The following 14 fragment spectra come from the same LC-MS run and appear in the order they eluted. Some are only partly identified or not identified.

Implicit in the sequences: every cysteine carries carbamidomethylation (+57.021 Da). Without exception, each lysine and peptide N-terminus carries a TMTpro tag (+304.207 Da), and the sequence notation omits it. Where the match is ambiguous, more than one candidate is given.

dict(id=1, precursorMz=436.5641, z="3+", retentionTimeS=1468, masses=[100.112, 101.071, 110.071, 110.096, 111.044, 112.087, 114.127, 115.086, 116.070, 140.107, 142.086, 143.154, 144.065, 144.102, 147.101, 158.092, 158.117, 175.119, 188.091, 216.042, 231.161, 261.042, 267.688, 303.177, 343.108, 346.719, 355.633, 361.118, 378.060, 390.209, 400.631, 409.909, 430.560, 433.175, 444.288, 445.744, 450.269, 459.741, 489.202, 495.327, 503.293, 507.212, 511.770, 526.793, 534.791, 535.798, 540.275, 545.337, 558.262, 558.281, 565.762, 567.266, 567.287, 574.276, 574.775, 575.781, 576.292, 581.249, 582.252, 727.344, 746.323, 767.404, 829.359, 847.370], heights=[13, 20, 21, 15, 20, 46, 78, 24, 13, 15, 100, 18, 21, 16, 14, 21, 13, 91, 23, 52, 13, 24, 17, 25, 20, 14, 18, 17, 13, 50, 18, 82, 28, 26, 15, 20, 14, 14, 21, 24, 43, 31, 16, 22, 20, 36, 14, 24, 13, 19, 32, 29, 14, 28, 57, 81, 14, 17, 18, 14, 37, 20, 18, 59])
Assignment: RTY(+79.97)LSQR - very high
Mods: phosphorylation on Y3 | Calculated mass: 1306.6719 Da | Share of listed intensity explained: 32% | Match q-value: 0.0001 | Taxon: Homo sapiens
Peak identities: 101.071 imm(Q); 112.087 imm(R-NH3); 158.092 y1-NH3; 175.119 y1; 216.042 imm(Y(ph)); 231.161 b1^2; 303.177 y2; 390.209 y3; 430.560 parent-H2O^3; 459.741 b4^2; 503.293 y4; 545.337 b2-NH3; 558.281 b6-H2O^2; 567.287 b6^2; 746.323 y5; 829.359 y6-H2O; 847.370 y6

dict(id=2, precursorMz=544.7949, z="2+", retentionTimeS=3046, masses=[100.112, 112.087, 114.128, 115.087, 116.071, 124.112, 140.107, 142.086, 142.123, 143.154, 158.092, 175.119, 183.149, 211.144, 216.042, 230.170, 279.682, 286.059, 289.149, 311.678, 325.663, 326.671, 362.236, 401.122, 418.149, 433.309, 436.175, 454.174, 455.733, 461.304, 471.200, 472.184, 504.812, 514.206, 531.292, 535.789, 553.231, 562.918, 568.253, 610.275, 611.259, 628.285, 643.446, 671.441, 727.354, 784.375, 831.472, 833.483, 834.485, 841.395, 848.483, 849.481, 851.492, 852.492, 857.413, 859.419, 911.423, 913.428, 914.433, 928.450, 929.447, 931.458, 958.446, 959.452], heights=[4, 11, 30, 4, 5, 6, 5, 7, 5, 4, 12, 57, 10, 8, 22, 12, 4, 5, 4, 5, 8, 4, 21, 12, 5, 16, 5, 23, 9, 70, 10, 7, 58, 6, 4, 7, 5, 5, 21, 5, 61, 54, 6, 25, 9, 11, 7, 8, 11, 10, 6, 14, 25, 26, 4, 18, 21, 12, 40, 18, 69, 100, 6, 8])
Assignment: unidentified

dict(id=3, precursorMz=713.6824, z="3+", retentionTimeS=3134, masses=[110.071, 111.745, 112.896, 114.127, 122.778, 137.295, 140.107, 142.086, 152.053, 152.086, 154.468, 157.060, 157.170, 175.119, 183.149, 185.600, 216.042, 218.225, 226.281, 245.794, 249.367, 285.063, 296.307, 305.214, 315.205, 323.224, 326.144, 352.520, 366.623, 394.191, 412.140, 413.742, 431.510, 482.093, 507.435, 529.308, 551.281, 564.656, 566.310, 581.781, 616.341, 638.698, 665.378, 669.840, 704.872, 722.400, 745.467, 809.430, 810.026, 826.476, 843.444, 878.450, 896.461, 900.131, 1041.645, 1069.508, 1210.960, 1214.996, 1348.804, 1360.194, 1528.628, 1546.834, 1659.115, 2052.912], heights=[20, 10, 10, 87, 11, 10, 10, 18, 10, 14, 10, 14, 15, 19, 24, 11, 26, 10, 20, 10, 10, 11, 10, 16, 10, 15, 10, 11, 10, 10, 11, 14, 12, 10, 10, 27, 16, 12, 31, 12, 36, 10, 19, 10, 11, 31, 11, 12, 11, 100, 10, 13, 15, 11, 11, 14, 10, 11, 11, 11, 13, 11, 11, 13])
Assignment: SSSVGSSSSY(+79.97)PISPAVSR - high
Mods: phosphorylation on Y10 | Calculated mass: 2138.0217 Da | Share of listed intensity explained: 36% | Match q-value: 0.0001 | Taxon: Homo sapiens
Peak identities: 175.119 y1; 216.042 imm(Y(ph)); 305.214 cleaved tag; 413.742 y8^2; 529.308 y5; 566.310 b3; 616.341 y6; 665.378 b4; 722.400 b5; 809.430 b6; 826.476 y8; 878.450 b7-H2O; 896.461 b7; 1069.508 y9

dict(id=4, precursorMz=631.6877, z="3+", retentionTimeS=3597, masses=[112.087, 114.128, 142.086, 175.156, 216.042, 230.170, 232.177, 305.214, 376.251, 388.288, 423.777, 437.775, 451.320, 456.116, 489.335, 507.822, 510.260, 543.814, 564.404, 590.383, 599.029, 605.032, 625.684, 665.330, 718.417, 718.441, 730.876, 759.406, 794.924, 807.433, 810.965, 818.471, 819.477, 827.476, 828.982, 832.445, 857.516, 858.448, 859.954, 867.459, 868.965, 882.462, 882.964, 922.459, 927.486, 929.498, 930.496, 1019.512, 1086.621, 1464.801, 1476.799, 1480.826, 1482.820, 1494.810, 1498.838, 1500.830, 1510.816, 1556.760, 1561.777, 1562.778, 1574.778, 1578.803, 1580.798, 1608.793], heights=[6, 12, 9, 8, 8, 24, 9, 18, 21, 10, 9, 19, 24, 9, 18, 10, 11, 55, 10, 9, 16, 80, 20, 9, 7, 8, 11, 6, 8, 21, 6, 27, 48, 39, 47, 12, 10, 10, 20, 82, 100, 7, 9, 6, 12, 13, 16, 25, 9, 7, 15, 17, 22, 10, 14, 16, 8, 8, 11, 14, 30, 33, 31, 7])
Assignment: ALTQRPDY(+79.97)IK - very high
Mods: phosphorylation on Y8 | Calculated mass: 1892.0418 Da | Share of listed intensity explained: 27% | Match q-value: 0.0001 | Taxon: Homo sapiens
Peak identities: 112.087 imm(R-NH3); 216.042 imm(Y(ph)); 305.214 cleaved tag; 376.251 b1; 437.775 b5^2; 451.320 y1; 456.116 int(PDY(+79.97)); 489.335 b2; 510.260 y5^2; 543.814 b7^2; 564.404 y2; 590.383 b3; 599.029 parent-H3PO4^3; 625.684 parent-H2O^3; 665.330 b8^2; 718.441 b4; 759.406 y9^2; 807.433 y3; 857.516 b5-NH3; 922.459 y4; 1019.512 y5; 1086.621 b7

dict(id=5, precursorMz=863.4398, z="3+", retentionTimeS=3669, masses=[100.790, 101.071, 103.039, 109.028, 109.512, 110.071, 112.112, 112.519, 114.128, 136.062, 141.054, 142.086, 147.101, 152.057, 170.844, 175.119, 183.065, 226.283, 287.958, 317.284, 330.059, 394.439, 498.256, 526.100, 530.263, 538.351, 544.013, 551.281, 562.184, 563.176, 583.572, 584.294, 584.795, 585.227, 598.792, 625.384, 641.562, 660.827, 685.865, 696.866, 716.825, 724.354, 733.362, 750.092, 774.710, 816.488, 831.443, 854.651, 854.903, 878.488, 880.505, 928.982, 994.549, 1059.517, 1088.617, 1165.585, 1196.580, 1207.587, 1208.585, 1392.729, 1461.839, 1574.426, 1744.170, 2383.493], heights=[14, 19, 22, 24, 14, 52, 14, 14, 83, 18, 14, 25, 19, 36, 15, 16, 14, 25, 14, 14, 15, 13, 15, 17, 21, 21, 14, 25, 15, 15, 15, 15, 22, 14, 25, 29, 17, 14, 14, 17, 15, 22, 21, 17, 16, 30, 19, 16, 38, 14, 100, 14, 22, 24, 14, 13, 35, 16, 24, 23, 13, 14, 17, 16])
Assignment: GIGLGNY(+79.97)HPATENPGTSSK - high
Mods: phosphorylation on Y7 | Calculated mass: 2587.2929 Da | Share of listed intensity explained: 33% | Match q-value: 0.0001 | Taxon: Homo sapiens
Peak identities: 110.071 imm(H); 538.351 y2; 598.792 b8^2; 625.384 y3; 696.866 y11^2; 724.354 b11-H2O^2; 733.362 b11^2; 816.488 b6; 854.903 b13^2; 880.505 y6; 994.549 y7; 1059.517 b7; 1196.580 b8; 1392.729 y11

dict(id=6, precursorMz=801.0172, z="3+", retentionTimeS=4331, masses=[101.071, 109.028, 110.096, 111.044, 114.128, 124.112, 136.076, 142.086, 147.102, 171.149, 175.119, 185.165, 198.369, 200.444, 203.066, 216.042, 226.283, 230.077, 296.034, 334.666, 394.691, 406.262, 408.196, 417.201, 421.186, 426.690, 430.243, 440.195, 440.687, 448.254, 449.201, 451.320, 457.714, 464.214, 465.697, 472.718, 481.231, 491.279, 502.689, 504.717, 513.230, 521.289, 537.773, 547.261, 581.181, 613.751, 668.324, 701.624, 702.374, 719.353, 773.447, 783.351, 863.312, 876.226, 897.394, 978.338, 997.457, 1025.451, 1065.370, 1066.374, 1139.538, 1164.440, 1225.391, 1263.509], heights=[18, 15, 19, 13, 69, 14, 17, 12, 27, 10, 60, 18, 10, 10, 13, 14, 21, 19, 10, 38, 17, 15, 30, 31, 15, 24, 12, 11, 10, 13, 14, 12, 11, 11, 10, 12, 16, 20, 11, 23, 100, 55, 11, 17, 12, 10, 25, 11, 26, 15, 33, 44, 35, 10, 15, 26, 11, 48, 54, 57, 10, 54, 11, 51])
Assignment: TDM(+15.99)DNQIVVSDY(+79.97)AQMDR - very high
Mods: oxidation on M3 and phosphorylation on Y12 | Calculated mass: 2400.0299 Da | Share of listed intensity explained: 42% | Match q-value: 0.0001 | Taxon: Homo sapiens
Peak identities: 101.071 imm(Q); 136.076 imm(Y); 175.119 y1; 216.042 imm(Y(ph)); 406.262 b1; 421.186 y3; 521.289 b2; 668.324 b3; 719.353 b4-CH4SO; 783.351 b4; 863.312 y6; 897.394 b5; 978.338 y7; 997.457 a6; 1025.451 b6; 1065.370 y8; 1066.374 y8 isotope; 1164.440 y9; 1263.509 y10

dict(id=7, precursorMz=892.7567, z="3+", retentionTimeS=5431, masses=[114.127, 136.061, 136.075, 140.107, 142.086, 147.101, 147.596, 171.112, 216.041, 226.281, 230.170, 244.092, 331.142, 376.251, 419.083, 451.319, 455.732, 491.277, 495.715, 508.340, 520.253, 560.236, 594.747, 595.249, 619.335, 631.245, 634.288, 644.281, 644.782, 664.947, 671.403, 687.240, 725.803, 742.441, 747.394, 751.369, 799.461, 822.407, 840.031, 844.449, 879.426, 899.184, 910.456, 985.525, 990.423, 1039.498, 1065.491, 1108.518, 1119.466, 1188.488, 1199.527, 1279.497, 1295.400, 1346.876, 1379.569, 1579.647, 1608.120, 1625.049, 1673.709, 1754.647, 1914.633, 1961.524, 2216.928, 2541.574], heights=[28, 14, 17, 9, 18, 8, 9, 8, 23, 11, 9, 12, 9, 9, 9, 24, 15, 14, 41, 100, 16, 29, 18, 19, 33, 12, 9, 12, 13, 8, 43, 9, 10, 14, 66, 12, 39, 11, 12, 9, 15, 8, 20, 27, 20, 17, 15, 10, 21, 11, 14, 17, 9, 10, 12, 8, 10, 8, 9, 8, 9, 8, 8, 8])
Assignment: ADQQYECVAEIGEGAY(+79.97)GK - low / ADQQY(+79.97)ECVAEIGEGAYGK - low
Taxon: Homo sapiens
Peak identities for the first candidate: 136.075 imm(Y); 216.041 imm(Y(ph)); 244.092 int(GEG); 331.142 int(CVA); 376.251 b1; 451.319 y1; 491.277 b2; 508.340 y2; 619.335 b3; 747.394 b4; 751.369 y3; 822.407 y4; 879.426 y5; 910.456 b5; 1039.498 b6; 1065.491 y7; 1199.527 b7

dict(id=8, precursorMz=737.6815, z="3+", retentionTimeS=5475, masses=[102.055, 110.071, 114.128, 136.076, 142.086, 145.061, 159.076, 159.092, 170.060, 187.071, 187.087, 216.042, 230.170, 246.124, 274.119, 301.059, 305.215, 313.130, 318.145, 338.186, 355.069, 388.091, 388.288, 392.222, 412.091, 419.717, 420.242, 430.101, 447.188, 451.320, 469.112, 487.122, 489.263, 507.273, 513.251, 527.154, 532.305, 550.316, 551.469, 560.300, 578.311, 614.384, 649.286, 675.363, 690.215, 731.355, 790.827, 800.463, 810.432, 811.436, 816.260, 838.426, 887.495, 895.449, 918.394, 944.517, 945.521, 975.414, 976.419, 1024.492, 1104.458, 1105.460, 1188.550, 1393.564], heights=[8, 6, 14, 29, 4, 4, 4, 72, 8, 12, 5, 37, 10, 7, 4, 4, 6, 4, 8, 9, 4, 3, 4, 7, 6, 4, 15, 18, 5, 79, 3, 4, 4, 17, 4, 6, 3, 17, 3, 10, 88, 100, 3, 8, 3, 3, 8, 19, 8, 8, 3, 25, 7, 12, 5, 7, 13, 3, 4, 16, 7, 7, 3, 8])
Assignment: DSAPYGEY(+79.97)GSWYK - very high
Mods: phosphorylation on Y8 | Calculated mass: 2210.0218 Da | Share of listed intensity explained: 82% | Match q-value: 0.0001 | Taxon: Homo sapiens
Peak identities: 102.055 imm(E); 136.076 imm(Y); 145.061 int(GS); 159.076 int(SA); 159.092 imm(W); 187.071 int(GE); 216.042 imm(Y(ph)); 246.124 int(SW-CO); 274.119 int(SW); 301.059 int(Y(+79.97)G); 305.215 cleaved tag; 318.145 int(PYG); 388.091 int(Y(+79.97)GS); 392.222 y3-NH3^2; 412.091 int(GEY(+79.97)-H2O); 420.242 b1; 430.101 int(GEY(+79.97)); 447.188 int(PYGE); 451.320 y1; 487.122 int(GEY(+79.97)G); 489.263 b2-H2O; 507.273 b2; 550.316 a3; 560.300 b3-H2O; 578.311 b3; 614.384 y2; 675.363 b4; 690.215 int(PYGEY(+79.97)); 800.463 y3; 810.432 a5; 811.436 a5 isotope; 838.426 b5; 887.495 y4; 895.449 b6; 944.517 y5; 1024.492 b7; 1393.564 b10-H2O

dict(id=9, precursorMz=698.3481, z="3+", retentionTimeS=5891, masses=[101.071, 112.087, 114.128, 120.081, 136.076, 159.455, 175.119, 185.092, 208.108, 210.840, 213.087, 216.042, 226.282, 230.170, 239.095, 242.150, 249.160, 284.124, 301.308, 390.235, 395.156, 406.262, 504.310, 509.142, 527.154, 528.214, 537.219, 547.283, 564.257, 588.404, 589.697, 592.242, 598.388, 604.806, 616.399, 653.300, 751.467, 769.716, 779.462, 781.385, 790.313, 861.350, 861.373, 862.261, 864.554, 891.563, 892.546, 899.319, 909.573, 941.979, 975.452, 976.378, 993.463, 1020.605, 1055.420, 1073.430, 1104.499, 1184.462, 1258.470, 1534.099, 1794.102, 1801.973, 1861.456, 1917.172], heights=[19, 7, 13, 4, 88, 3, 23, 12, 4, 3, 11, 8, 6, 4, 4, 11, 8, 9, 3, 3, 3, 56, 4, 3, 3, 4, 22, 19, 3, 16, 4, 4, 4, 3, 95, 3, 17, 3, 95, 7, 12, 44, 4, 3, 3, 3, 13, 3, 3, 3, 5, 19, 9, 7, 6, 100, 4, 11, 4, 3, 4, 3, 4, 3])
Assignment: TPLYLQPDAY(+79.97)GSLDR - very high
Mods: phosphorylation on Y10 | Calculated mass: 2092.0203 Da | Share of listed intensity explained: 83% | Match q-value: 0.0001 | Taxon: Homo sapiens
Peak identities: 101.071 imm(Q); 112.087 imm(R-NH3); 136.076 imm(Y); 175.119 y1; 185.092 int(PD-CO); 213.087 int(PD); 216.042 imm(Y(ph)); 242.150 int(LQ); 284.124 int(PDA); 406.262 b1; 527.154 int(PDAY(+79.97)); 528.214 y9-H2O^2; 537.219 y9^2; 547.283 y5; 588.404 a3; 592.242 y10-H2O^2; 598.388 b3-H2O; 616.399 b3; 751.467 a4; 779.462 b4; 790.313 y6; 861.350 y7; 864.554 a5; 892.546 b5; 976.378 y8; 1020.605 b6; 1055.420 y9-H2O; 1073.430 y9; 1184.462 y10-NH3

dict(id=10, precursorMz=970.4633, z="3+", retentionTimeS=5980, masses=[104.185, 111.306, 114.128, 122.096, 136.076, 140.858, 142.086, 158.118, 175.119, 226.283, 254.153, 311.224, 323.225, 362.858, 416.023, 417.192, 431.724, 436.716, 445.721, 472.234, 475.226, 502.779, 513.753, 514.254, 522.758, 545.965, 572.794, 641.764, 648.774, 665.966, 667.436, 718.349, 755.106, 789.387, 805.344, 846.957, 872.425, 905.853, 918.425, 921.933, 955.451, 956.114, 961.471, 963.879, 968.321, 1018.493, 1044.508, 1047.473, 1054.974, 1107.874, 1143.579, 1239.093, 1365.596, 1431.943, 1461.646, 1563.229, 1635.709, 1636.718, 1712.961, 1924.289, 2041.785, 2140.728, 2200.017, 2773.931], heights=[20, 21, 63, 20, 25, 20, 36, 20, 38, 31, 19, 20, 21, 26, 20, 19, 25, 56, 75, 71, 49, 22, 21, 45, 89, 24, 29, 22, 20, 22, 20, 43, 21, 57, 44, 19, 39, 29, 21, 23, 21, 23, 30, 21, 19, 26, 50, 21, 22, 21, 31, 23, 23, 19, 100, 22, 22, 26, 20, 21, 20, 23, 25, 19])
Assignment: GLY(+79.97)ATATVISSPSTEELSQDQGDR - high
Mods: phosphorylation on Y3 | Calculated mass: 2908.3664 Da | Share of listed intensity explained: 30% | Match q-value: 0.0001 | Taxon: Homo sapiens
Peak identities: 136.076 imm(Y); 175.119 y1; 475.226 y4; 718.349 b3; 789.387 b4; 805.344 y7; 872.425 b5-H2O; 918.425 y8; 961.471 b6; 1044.508 b7-H2O; 1047.473 y9; 1143.579 b8-H2O; 1461.646 y13; 1635.709 y15; 1636.718 y15 isotope

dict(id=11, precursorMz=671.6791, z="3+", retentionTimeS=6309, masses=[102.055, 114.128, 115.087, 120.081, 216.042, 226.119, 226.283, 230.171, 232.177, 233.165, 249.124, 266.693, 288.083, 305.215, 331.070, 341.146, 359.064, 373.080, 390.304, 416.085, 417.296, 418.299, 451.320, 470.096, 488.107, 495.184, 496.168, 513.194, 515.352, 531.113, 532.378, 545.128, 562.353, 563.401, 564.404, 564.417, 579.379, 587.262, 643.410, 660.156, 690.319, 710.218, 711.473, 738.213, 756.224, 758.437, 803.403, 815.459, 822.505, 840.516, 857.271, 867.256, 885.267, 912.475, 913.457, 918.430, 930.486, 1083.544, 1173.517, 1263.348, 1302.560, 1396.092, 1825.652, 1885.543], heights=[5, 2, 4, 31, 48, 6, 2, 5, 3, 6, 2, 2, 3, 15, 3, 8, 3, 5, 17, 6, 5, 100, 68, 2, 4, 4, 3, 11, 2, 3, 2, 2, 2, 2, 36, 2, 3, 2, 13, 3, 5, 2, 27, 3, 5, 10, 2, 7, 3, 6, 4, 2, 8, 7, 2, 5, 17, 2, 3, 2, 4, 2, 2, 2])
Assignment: IPQDGDY(+79.97)EFLK - very high
Mods: phosphorylation on Y7 | Calculated mass: 2012.0153 Da | Share of listed intensity explained: 84% | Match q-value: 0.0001 | Taxon: Homo sapiens
Peak identities: 102.055 imm(E); 120.081 imm(F); 216.042 imm(Y(ph)); 226.119 int(PQ); 288.083 int(DGD); 305.215 cleaved tag; 331.070 int(DY(+79.97)-CO); 341.146 int(PQD); 359.064 int(DY(+79.97)); 373.080 int(Y(+79.97)E); 390.304 a1; 416.085 int(GDY(+79.97)); 418.299 b1; 451.320 y1; 470.096 int(DY(+79.97)E-H2O); 488.107 int(DY(+79.97)E); 513.194 int(PQDGD); 515.352 b2; 531.113 int(DGDY(+79.97)); 545.128 int(GDY(+79.97)E); 564.404 y2; 643.410 b3; 711.473 y3; 756.224 int(PQDGDY(+79.97)); 758.437 b4; 815.459 b5; 822.505 y4-H2O; 840.516 y4; 912.475 b6-H2O; 913.457 b6-NH3; 930.486 b6; 1083.544 y5; 1173.517 b7; 1302.560 b8

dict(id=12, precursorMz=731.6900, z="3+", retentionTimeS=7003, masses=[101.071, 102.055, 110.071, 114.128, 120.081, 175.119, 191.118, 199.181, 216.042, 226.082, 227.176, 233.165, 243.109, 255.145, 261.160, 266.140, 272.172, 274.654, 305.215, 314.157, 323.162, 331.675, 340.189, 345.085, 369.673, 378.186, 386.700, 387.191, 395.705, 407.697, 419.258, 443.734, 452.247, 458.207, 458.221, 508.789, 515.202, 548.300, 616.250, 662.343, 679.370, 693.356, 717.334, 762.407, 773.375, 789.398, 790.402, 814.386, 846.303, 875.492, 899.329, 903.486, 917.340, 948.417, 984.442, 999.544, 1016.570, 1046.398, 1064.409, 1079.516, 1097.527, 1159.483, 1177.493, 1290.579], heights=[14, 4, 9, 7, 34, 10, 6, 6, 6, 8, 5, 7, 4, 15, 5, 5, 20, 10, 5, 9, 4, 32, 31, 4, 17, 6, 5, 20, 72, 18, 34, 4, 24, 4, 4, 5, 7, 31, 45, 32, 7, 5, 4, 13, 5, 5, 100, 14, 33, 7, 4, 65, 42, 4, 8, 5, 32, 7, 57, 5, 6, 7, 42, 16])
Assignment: NENQLIIFADDTY(+79.97)PR - very high
Mods: phosphorylation on Y13 | Calculated mass: 2192.0476 Da | Share of listed intensity explained: 68% | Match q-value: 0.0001 | Taxon: Homo sapiens
Peak identities: 101.071 imm(Q); 102.055 imm(E); 120.081 imm(F); 175.119 y1; 199.181 int(LI-CO); 216.042 imm(Y(ph)); 227.176 int(LI); 233.165 int(IF-CO); 243.109 int(NQ); 255.145 y2-NH3; 261.160 int(IF); 272.172 y2; 305.215 cleaved tag; 345.085 int(TY(+79.97)); 419.258 b1; 515.202 y3; 548.300 b2; 616.250 y4; 662.343 b3; 762.407 a4; 773.375 b4-NH3; 790.402 b4; 814.386 y13-H2O^2; 846.303 y6; 875.492 a5; 899.329 y7-H2O; 903.486 b5; 917.340 y7; 999.544 b6-NH3; 1016.570 b6; 1046.398 y8-H2O; 1064.409 y8; 1159.483 y9-H2O; 1177.493 y9; 1290.579 y10

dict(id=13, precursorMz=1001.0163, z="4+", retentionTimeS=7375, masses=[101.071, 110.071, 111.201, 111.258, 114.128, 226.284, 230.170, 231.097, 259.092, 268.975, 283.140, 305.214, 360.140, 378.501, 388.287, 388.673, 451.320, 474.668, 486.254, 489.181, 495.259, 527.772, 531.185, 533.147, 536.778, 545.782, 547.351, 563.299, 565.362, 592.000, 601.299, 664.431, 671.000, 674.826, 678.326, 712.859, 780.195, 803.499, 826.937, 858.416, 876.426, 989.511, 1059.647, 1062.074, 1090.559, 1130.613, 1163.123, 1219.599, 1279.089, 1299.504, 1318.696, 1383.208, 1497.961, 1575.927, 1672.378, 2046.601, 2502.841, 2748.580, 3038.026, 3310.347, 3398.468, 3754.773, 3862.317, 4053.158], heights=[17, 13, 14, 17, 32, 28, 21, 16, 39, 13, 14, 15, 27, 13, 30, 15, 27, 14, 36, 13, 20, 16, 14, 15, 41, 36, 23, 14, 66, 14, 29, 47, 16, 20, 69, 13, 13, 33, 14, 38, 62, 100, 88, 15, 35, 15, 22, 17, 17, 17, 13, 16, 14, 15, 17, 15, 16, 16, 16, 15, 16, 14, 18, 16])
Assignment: EEDPTLTEEEISAMY(+79.97)SSVNKPGQLVNK - moderate / EEDPTLTEEEIS(+79.97)AMYSSVNKPGQLVNK - very low / EEDPTLTEEEISAMYS(+79.97)SVNKPGQLVNK - very low / EEDPTLTEEEISAMYSS(+79.97)VNKPGQLVNK - very low
Taxon: Homo sapiens
Peak identities for the first candidate: 101.071 imm(Q); 283.140 int(PGQ); 305.214 cleaved tag; 360.140 int(TEE); 451.320 y1; 489.181 int(TEEE); 533.147 int(SAMY(+79.97)); 547.351 y2-H2O; 563.299 b2; 565.362 y2; 664.431 y3; 678.326 b3; 803.499 y9^2; 858.416 b5-H2O; 876.426 b5; 989.511 b6; 1059.647 y7; 1090.559 b7; 1219.599 b8; 1318.696 y18-NH3^2; 1383.208 y19-NH3^2

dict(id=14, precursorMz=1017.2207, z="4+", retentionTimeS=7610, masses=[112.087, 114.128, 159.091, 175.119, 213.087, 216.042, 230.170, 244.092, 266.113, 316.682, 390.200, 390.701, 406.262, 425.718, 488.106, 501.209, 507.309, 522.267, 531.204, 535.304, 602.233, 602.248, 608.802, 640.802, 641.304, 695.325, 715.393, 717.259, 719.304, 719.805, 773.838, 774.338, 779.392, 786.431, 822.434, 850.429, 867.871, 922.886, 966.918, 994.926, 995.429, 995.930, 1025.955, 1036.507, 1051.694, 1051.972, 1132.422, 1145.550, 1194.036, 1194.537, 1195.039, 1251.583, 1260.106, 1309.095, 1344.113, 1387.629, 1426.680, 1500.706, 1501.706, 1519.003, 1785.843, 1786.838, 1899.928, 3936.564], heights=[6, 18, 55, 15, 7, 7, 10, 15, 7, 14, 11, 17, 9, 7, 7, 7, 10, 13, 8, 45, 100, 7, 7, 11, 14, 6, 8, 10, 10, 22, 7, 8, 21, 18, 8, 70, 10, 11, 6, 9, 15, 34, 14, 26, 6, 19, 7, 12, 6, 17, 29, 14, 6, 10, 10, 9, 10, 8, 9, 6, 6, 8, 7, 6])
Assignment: TEPM(+15.99)AWNETADLGLDIGAQGEPLGYRQDDPSY(+79.97)R - high
Mods: oxidation on M4 and phosphorylation on Y32 | Calculated mass: 4064.8424 Da | Share of listed intensity explained: 59% | Taxon: Homo sapiens
Peak identities: 112.087 imm(R-NH3); 159.091 imm(W); 175.119 y1; 213.087 int(DP); 216.042 imm(Y(ph)); 244.092 int(NE); 406.262 b1; 501.209 int(AWNE); 507.309 a2; 535.304 b2; 602.233 y4; 715.393 b4-CH4SO; 717.259 y5; 773.838 y12^2; 774.338 y12^2 isotope; 779.392 b4; 786.431 b5-CH4SO; 822.434 a5; 850.429 b5; 994.926 y17^2; 995.429 y17^2 isotope; 995.930 y17^2 2nd isotope; 1036.507 b6; 1194.036 y21^2; 1194.537 y21^2 isotope; 1195.039 y21^2 2nd isotope

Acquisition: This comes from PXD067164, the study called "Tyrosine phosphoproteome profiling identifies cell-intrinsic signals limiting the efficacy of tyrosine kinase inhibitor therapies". Sample origin: Homo sapiens. Urea lysis, reduction/alkylation, trypsin digestion, C18 desalting, TMTpro labelling and pooling, anti-phosphotyrosine (4G10, PT-66) immunoprecipitation plus Fe-NTA enrichment; 140-min C18 nanoLC gradient, DDA on Orbitrap Exploris 480. Experimental condition: material: cultured cancer cells; medium: RPMI-1640 with 10% FBS; extract: phosphotyrosine peptide immunoprecipitation then Fe-NTA enrichment. Proteins were cut into peptides with trypsin. Acquisition: HCD on Orbitrap Exploris 480.